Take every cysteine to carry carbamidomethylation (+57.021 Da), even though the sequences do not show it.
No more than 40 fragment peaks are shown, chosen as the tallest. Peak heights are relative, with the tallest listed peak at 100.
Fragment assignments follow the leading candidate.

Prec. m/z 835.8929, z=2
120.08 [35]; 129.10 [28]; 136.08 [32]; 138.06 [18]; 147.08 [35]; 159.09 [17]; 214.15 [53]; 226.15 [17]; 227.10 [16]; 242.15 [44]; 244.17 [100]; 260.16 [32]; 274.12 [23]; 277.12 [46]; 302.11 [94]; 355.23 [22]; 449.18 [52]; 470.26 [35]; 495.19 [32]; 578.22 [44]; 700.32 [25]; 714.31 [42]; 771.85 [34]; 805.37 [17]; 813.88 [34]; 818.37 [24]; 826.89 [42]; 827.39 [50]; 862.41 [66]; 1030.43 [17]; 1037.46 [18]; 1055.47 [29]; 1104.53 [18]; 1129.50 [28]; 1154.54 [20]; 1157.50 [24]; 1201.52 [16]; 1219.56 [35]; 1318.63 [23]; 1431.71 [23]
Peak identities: y2 +PK at 244.17, y4 +PE at 470.26, y9 at 1055.47, y10 +V at 1154.54, b11 at 1201.52, y1-H2O at 129.10, y2-H2O at 226.15, y9-H2O at 1037.46, precursor-H2O++ at 826.89, imm. Y at 136.08, precursor-H2O++ M+1 at 827.39
Peptide call: GMNTLVGYDLVPEPK, carrying a calcium ion in place of two protons (+37.947 Da) at an undetermined site, probability 0.40; alternatively other, probability 0.60
Measured neutral mass: 1669.771 Da

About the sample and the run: The analysed material came from Bos taurus. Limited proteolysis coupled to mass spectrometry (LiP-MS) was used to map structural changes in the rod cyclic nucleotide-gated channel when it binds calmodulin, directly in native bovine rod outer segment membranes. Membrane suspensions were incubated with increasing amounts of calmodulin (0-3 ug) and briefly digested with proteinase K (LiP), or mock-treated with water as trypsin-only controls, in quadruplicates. Experimental condition: material: rod outer segment membranes. Proteins were digested with trypsin. The instrument in this experiment was Orbitrap Exploris 480; ions were fragmented by HCD.